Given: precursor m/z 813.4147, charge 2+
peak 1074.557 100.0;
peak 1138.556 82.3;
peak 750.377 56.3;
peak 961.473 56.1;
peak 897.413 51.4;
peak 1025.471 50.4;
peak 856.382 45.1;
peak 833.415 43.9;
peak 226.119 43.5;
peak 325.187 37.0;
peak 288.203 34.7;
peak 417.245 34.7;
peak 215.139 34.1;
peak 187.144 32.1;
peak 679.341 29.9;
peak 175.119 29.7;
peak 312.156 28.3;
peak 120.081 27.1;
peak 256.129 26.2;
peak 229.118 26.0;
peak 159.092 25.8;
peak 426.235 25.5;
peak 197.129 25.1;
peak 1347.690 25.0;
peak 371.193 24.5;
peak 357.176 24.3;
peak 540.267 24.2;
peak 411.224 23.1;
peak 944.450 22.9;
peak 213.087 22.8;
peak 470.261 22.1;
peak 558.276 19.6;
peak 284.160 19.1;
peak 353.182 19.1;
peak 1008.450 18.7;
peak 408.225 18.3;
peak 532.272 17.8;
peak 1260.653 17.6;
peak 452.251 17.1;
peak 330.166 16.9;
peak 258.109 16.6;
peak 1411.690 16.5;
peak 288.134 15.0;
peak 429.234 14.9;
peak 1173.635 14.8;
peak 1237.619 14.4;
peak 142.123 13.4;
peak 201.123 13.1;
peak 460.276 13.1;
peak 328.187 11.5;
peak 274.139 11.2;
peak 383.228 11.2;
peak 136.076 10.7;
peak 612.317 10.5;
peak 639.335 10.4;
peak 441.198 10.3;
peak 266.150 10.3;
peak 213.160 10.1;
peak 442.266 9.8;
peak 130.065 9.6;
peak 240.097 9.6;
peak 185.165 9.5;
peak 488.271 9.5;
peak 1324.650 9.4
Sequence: LTSSVLQM[+15.9949]AFDELR
Confidence in the match: 0.99
Mods: oxidation on M8
Elemental formula: C70H116N18O24S
Theoretical neutral mass: 1624.8131 Da
Precursor error: +1.1 ppm
Intensity explained: 60%
Cleavages seen: 12 of 13
Protein's organism: Homo sapiens
Interpreted peaks: y1 +R (175.119); y2 +L (288.203); y3 +E (417.245); y4 +D (532.272); y5 +F (679.341); y6 +A (750.377); y7 +M[+15.9949] (897.413); y8 +Q (1025.471); y9 +L (1138.556); y10 +V (1237.619); y11 +S (1324.650); y12 +S (1411.690); b2 +LT (215.139); b5 +SSV (488.271); y7-CH4SO (833.415); y8-CH4SO (961.473); y8-NH3 (1008.450); y9-CH4SO (1074.557); y11-CH4SO (1260.653); y12-CH4SO (1347.690); b2-H2O (197.129); b3-H2O (284.160); b4-H2O (371.193); b5-H2O (470.261); a2 (187.144); a5 (460.276); int VL-CO (185.165); int VL (213.160); int SSV-H2O (256.129); int SSV (274.139); Imm-F (120.081)

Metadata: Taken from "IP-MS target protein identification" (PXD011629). The peptides come from proteins digested with trypsin. How were the ions fragmented? By HCD.